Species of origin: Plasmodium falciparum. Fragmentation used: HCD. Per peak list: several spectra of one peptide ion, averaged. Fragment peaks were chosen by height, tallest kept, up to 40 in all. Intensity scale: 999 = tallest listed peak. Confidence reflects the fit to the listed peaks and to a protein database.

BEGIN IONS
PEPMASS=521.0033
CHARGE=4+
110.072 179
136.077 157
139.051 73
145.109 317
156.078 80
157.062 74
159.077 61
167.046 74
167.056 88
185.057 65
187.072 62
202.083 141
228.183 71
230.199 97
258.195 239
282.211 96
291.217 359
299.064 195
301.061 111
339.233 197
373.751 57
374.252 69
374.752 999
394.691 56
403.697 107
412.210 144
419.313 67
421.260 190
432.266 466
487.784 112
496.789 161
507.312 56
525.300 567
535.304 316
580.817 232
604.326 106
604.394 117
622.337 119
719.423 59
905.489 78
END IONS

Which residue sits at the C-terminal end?
Lysine [K].

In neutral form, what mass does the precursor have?
2079.984 Da, where the mass equals 4 times (m/z − 1.00728).

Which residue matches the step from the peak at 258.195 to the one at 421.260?
Measured gap 163.065 versus residue mass 163.063: a match to tyrosine (Y).

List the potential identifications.
#1 (itraq4)-LYNSDS(ph)QGEDANK(itraq4)K(itraq4) - 85%
#2 (itraq4)-LYNS(ph)DSQGEDANK(itraq4)K(itraq4) - 15%
The peaks do not settle the modification site.

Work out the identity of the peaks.
136.077,immonium Y
145.109,intact tag
159.077,internal GE-CO
187.072,internal GE
202.083,internal NS
230.199,a_1
258.195,b_1
282.211,y_2²⁺
291.217,y_1
339.233,y_3²⁺
374.752,y_4²⁺
421.260,b_2
432.266,y_5²⁺
487.784,y_6-H2O²⁺
496.789,y_6²⁺
507.312,a_3
525.300,y_7²⁺
535.304,b_3
580.817,y_8-NH3²⁺
604.326,b_4-H2O
622.337,b_4